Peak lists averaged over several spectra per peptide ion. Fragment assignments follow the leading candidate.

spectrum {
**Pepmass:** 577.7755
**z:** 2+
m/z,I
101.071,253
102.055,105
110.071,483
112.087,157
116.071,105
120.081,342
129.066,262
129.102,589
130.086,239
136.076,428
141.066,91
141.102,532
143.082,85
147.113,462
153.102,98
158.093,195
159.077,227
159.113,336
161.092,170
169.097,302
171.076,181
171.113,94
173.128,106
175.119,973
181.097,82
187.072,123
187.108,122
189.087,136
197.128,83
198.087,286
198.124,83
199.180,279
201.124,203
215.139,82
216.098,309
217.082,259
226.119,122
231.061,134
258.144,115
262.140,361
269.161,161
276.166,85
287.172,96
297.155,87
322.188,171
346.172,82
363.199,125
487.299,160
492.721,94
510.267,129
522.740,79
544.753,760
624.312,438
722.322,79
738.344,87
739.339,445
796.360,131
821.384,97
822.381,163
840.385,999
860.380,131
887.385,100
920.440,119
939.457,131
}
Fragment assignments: a2 at 101.071, imm. R-NH3 at 112.087, imm. F at 120.081, b2 at 129.066, y1-NH3 at 158.093, y1 at 175.119, b3-H2O at 198.087, b3 at 216.098, y2 at 276.166, b4-H2O at 297.155, y3-NH3 at 346.172, y3 at 363.199, y4 at 510.267, y5 at 624.312, y6 at 739.339, y7-H2O at 822.381, y7 at 840.385, y8 at 939.457
Candidate: AGSVTDNFSTR (near certain)
Theoretical neutral mass: 1153.5364 Da; Explained intensity: 38%; Cleavages seen: 9 of 10; Protein match: Quinoprotein glucose dehydrogenase (gcd, P15877); Residues: 349-359; Organism: Escherichia coli; Stretches of unproven order: A1-G2

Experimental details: Material from Escherichia coli was analysed. Precursors were fragmented using HCD.